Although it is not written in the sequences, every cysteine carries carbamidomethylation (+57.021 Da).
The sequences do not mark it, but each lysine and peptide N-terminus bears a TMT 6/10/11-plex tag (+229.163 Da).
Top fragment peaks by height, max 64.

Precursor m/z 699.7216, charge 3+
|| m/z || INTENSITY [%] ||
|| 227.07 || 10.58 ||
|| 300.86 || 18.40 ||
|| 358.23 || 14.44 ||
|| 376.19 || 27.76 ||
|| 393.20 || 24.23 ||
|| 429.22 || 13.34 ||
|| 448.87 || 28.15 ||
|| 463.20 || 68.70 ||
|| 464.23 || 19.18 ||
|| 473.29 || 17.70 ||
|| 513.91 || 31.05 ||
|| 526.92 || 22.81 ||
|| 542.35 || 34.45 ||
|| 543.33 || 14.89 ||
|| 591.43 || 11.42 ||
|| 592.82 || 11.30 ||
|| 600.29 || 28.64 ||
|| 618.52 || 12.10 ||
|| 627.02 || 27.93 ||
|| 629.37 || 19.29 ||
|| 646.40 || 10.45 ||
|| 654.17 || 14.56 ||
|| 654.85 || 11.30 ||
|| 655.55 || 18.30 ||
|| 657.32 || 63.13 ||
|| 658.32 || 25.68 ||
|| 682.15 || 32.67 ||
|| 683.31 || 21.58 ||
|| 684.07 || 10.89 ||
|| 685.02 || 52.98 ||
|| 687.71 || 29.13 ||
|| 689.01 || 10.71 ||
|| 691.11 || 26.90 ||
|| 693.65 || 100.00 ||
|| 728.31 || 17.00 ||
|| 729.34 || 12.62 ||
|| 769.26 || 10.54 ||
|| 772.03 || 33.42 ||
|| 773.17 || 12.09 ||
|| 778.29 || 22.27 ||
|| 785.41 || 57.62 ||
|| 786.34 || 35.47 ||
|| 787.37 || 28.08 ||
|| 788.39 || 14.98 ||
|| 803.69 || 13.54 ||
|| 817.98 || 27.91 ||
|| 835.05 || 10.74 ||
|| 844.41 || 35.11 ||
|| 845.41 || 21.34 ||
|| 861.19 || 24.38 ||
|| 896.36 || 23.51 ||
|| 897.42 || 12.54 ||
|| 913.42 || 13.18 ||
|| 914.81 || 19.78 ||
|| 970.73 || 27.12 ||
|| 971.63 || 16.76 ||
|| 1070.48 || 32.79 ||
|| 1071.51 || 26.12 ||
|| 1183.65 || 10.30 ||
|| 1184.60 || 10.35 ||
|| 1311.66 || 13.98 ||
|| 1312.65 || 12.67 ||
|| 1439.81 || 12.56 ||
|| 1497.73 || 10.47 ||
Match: AGAISASGPELQGAGHSK selected as M+1, 80%
Neutral mass: 2096.143 Da (M+1 peak)
Annotation: prec-H2O(3+) (693.65), y2 (463.20), y4 (657.32), y6 (785.41), b13(2+) (685.02), y6 13C (786.34), b8 (844.41), b4 (542.35), b10 (1070.48), y8(2+) (513.91), y3 (600.29), y10(2+) (627.02), y1 (376.19), b10 13C (1071.51), y4 13C (658.32), b17(2+) or y16-H2O(2+) (861.19), y6(2+) (393.20), b10-H2O(2+) (526.92), y14(2+) (778.29), b8 13C (845.41), b5 (629.37), y2 13C (464.23), y3(2+) (300.86), y11(2+) (655.55), y5 (728.31), b4 13C (543.33), b2 or y1-H2O (358.23), b12 (1311.66), b3 (429.22), y7 (913.42), b12 13C (1312.65), b14 (1439.81), y11-H2O(2+) (646.40), b11 (1183.65)

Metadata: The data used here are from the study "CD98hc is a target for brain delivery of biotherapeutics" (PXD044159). Biological source: Homo sapiens. The protein sample was treated with trypsin for digestion. Mass spectrometer: Orbitrap Fusion. Fragmentation method: CID. Expect fragment mass errors of up to 0.5 m/z.